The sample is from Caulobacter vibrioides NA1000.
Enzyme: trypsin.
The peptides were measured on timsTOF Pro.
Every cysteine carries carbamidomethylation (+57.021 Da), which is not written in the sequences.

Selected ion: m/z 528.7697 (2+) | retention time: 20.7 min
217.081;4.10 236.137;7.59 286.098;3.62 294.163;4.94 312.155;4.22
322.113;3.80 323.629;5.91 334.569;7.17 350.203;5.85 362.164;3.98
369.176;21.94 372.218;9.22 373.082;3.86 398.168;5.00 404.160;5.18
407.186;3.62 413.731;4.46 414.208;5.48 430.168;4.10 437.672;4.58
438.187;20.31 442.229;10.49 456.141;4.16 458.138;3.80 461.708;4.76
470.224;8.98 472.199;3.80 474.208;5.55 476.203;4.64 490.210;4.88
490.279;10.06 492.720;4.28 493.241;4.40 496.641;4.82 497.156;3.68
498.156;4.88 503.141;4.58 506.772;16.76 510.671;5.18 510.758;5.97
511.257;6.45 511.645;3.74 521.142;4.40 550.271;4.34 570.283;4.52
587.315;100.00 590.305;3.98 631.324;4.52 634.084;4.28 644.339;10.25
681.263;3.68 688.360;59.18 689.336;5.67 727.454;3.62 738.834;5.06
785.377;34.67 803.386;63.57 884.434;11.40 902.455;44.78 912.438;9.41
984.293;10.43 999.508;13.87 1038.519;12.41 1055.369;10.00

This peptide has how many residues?
10 amino acid residues.

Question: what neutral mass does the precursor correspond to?
1055.525 Da = 2 × (m/z − 1.00728).

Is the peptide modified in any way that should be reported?
No reportable modification.

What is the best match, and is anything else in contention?
GPVDTPESVR (0.99)

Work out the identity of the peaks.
{"y5": 587.315, "y5++": 294.163, "y6": 688.360, "y7": 803.386, "y8": 902.455, "y9": 999.508, "b4": 369.176, "b5": 470.224, "y5-NH3": 570.283, "y7-H2O": 785.377, "b3-H2O": 236.137, "a5": 442.229, "int. DT": 217.081, "int. PVD": 312.155}

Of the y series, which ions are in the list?
y5, y6, y7, y8 and y9.

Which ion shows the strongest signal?
m/z 587.315 is labelled y5, which refers to the last 5 residues (PESVR), charge 1+.

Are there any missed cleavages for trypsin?
No.